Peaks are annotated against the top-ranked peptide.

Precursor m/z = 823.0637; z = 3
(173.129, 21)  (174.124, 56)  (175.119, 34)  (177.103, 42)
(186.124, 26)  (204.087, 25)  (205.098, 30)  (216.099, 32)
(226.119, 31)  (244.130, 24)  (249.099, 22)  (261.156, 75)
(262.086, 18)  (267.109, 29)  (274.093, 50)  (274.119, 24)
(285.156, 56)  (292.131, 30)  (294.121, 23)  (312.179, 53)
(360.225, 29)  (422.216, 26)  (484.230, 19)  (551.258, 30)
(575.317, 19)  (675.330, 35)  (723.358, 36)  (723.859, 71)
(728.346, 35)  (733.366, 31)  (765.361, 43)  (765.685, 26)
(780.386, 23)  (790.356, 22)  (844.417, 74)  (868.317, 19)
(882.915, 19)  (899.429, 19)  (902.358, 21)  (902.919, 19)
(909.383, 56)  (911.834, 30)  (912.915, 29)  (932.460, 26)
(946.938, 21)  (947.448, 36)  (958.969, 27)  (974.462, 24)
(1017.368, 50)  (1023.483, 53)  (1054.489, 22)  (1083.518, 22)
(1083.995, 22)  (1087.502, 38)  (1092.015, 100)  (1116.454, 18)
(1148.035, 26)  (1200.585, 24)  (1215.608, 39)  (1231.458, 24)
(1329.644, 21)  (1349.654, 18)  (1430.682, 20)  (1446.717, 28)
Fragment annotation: 244.130 y2-NH3 | 261.156 y2 | 285.156 b2 | 360.225 y3 | 422.216 b3 | 551.258 b4 | 575.317 y5 | 728.346 y19 3+ | 780.386 y14 2+ | 790.356 b13 2+ | 946.938 b16 2+ | 958.969 y17 2+ | 1023.483 y18 2+ | 1054.489 b18 2+ | 1092.015 y19 2+
First choice: (cam)-VQHELDEAEERADIAESQVNK
Probability: 35%
Precursor neutral mass: 2466.169 Da

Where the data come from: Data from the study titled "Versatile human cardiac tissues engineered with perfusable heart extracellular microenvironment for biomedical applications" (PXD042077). This one is from Sus scrofa domesticus. The sample was digested using trypsin. Run on Q Exactive HF, fragmented with HCD.